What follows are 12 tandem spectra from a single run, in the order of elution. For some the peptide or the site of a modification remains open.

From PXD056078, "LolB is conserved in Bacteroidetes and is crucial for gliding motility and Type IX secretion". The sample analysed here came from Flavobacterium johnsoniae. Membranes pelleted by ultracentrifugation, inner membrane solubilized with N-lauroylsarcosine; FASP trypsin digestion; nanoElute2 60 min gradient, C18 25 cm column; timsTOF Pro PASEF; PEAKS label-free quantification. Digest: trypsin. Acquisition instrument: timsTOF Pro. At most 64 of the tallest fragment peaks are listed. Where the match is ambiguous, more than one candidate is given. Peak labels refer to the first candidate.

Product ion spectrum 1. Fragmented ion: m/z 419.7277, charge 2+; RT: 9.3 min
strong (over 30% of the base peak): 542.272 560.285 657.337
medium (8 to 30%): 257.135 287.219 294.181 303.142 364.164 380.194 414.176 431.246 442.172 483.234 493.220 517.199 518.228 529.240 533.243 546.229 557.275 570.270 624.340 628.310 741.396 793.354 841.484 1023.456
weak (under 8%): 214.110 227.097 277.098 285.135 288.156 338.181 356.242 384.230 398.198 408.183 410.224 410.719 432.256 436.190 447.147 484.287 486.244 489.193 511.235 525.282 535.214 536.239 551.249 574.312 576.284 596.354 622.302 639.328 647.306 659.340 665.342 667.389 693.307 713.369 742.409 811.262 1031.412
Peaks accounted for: -
First choice: unknown

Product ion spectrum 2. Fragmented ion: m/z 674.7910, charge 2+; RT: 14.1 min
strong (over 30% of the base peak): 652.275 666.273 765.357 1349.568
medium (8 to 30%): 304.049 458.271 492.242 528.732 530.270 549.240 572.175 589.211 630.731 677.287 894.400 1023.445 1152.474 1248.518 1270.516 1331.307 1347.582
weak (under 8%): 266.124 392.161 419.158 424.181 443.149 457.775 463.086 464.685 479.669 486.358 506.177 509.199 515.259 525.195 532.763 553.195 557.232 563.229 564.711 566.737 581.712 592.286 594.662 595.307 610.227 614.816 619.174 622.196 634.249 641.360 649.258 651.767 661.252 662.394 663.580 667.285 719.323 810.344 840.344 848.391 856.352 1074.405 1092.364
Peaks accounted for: -
First choice: unassigned

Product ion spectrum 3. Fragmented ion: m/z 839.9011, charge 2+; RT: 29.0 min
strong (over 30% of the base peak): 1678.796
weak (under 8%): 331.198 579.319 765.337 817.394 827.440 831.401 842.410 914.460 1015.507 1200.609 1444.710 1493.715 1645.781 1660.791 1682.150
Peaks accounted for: -
First choice: not identified

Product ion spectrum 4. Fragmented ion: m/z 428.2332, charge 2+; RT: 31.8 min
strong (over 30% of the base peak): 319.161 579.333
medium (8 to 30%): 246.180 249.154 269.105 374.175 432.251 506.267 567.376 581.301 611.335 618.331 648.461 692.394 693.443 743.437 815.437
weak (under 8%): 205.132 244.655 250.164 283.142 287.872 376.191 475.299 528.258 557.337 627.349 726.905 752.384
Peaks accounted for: 319.161 y3, 432.251 y4, 692.394 y6
First choice: YIFIDGK (prob. 0.60); or none of these (prob. 0.40)

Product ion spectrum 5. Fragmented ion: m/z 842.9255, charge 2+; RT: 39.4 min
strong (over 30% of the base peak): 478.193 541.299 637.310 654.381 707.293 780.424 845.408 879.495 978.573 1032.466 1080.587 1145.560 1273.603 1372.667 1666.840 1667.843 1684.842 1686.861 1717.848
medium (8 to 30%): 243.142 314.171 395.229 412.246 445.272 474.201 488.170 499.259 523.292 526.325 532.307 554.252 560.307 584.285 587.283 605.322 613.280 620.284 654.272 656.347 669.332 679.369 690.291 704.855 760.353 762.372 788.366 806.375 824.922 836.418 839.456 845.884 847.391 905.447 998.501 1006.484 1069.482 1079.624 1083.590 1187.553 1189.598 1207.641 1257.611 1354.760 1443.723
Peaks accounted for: -
First choice: no confident match
Several fragments fit a peptide of similar m/z: ELAVQIGQSFDTYSK, 2+, precursor 843.42. Ions: 314.171 b3, 541.299 b5, 613.280 y5, 654.381 b6, 760.353 y6, 1032.466 y9, 1273.603 y11, 1372.667 y12

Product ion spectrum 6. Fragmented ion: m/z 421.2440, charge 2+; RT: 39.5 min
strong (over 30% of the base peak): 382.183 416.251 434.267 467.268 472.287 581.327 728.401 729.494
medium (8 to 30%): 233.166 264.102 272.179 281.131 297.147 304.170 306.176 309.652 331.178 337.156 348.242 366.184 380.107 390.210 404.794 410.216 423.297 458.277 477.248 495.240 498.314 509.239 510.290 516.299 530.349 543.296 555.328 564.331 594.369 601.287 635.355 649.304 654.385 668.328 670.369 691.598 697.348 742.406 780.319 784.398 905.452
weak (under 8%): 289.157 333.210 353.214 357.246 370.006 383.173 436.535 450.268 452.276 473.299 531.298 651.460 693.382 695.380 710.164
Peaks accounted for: -
First choice: no confident match

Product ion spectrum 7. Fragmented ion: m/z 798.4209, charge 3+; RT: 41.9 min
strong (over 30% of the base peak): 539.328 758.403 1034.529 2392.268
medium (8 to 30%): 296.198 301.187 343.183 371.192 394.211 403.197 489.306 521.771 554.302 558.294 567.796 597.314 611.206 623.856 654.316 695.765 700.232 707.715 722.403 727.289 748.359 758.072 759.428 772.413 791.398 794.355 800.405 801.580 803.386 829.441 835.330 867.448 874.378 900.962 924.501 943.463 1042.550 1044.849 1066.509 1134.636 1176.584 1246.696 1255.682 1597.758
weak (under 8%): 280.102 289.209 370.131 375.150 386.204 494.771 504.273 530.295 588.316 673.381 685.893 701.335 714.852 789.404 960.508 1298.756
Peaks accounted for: -
First choice: unidentified

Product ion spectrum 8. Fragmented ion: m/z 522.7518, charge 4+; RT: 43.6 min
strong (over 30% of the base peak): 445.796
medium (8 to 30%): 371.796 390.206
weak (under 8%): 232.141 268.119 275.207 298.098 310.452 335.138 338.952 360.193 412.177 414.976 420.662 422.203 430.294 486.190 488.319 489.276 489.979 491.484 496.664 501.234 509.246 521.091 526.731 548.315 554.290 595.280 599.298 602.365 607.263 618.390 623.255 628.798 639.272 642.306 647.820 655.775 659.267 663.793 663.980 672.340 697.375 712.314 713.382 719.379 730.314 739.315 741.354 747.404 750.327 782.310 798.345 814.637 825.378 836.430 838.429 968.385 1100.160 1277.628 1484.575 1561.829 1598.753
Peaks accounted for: -
First choice: no confident match

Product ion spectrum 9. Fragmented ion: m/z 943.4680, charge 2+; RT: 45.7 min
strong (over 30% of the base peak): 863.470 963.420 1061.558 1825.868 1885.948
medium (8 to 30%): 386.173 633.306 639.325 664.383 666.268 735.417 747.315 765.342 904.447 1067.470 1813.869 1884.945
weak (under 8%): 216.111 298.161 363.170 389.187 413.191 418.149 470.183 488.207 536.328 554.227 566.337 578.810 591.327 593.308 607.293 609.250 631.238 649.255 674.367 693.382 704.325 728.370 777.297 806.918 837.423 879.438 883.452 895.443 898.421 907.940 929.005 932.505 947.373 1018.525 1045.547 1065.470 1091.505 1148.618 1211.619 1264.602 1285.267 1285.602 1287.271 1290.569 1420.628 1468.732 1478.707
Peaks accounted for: -
First choice: unidentified

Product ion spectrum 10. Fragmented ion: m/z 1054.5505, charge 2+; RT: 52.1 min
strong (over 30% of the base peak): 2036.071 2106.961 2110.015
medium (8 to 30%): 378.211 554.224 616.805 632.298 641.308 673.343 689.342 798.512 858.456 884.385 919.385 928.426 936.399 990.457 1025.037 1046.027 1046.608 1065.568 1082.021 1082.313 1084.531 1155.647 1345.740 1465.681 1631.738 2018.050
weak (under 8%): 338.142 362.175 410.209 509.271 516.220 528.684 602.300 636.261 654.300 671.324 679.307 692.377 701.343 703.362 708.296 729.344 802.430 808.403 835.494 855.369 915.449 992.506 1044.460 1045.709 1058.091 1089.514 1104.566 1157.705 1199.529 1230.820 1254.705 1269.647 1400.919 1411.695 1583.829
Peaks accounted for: -
First choice: unknown

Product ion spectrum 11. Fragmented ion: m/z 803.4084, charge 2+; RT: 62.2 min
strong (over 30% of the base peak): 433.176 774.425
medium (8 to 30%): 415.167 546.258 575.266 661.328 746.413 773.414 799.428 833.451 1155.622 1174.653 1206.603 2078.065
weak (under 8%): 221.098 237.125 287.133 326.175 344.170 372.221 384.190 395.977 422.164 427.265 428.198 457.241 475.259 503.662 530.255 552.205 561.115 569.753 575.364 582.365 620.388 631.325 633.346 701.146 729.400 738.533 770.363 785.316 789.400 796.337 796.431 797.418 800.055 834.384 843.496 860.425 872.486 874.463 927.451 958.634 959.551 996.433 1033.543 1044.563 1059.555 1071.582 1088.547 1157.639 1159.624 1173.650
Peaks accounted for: -
First choice: unknown

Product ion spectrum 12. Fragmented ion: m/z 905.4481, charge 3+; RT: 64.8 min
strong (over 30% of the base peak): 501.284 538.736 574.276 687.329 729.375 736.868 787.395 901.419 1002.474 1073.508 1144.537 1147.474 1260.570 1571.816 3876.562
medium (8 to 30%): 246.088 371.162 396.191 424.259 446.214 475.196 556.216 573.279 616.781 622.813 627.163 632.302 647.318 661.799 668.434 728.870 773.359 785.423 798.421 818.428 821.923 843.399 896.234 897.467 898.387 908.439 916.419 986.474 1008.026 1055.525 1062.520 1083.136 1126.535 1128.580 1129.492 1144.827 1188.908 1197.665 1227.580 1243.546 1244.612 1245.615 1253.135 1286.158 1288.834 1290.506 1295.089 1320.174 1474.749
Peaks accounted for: -
First choice: none found
Several fragments fit a peptide of similar m/z: NMVTGAAQMDGAILVVAATDGPMPQTR, 3+, precursor 905.77. Ions: 729.375 y6, 773.359 b8, 901.419 y8, 1002.474 y9, 1073.508 y10, 1144.537 y11, 1260.570 b13